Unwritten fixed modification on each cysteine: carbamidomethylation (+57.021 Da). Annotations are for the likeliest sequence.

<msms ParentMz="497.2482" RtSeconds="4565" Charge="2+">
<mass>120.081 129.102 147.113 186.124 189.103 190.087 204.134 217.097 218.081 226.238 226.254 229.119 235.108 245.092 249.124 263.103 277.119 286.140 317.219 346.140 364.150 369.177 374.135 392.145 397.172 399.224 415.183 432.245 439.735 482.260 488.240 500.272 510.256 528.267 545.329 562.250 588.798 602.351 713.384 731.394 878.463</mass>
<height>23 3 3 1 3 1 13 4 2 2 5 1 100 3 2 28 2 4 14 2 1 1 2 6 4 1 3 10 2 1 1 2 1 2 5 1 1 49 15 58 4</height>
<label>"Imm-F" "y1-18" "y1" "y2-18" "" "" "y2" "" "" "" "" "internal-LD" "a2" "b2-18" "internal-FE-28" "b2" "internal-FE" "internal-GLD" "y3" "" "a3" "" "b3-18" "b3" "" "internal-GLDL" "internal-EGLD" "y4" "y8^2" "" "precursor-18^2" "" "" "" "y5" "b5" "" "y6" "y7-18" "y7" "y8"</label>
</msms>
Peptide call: N[Deamidated]FEGLDLGK, 99%
Modified residues: deamidation on N1; Formula: C44H68N10O16; Monoisotopic mass: 992.4815 Da; Cleavages seen: 8 of 8; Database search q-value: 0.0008; Order not shown by the fragments: none

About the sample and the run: Species: Arabidopsis thaliana. The sample: strain: Col-0; genotype: wild type; material: shoot; treatment: abscisic acid (ABA); dose: 50 µM; time: 90 min; extract: phosphopeptide enrichment (HAMMOC). The protease used was trypsin. Instrument: Q Exactive (fragmentation by HCD).